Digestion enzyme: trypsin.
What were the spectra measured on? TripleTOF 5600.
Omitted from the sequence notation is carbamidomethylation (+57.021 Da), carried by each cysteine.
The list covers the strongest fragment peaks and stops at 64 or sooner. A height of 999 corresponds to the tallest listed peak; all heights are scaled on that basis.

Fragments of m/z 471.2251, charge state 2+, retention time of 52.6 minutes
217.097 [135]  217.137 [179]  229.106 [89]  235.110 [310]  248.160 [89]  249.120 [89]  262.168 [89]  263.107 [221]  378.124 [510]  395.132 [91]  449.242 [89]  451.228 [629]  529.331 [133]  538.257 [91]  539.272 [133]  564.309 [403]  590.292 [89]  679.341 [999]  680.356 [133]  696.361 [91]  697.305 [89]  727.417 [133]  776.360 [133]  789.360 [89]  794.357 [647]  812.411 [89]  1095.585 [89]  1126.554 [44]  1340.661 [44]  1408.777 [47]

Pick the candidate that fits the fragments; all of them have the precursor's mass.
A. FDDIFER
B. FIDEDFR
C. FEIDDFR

Answer: A

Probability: 0.95
Assignments:
a2 235.110
b2 263.107
b3 378.124
y3 451.228
y4 564.309
y5 679.341
y6-H2O 776.360
y6 794.357